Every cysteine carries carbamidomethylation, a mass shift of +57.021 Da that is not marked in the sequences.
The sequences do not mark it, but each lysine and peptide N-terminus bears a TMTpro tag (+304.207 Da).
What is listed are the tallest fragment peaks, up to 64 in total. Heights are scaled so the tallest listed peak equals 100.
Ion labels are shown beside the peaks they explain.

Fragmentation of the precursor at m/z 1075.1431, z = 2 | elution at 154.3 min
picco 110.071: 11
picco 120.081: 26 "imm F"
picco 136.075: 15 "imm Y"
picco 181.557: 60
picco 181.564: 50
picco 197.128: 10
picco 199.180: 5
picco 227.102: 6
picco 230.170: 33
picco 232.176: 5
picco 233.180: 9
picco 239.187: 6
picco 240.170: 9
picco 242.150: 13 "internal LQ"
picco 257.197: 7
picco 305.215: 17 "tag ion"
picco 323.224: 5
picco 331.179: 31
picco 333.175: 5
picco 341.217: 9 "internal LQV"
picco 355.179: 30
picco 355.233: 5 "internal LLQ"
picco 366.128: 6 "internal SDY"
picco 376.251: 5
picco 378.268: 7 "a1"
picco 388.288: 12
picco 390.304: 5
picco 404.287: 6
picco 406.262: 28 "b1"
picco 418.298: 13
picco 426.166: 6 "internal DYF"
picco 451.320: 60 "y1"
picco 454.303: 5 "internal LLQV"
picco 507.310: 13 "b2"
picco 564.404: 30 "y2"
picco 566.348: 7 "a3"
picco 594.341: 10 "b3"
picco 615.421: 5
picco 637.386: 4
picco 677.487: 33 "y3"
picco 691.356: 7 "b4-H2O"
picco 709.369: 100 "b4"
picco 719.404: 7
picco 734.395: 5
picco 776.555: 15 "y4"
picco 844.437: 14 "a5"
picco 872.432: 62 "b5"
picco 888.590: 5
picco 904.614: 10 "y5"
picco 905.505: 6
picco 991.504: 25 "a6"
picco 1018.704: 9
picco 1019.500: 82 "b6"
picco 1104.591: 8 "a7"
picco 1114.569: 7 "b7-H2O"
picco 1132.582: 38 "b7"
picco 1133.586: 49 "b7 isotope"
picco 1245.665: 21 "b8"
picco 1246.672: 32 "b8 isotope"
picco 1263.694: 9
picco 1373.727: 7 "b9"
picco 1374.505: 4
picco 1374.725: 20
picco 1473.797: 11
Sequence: TTSDYFLLQVLLK
Probability correct: 0.99
Competing matches: none
Chemical formula: C89[13C]14H167N17[15N]4O27
Precursor mass error: +1.2 ppm
Share of listed intensity explained: 65%
Organism: Homo sapiens
Measured neutral mass: 2148.272 Da

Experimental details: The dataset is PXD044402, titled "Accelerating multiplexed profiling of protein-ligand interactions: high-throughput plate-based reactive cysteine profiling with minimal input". The sample was sourced from Homo sapiens. Sample conditions: strain: HEK293T; material: cell lysate; extract: DBIA-labelled cysteine peptides, streptavidin enrichment. The peptides come from proteins digested with trypsin. Fragmentation was carried out by HCD, with Orbitrap Eclipse as the instrument.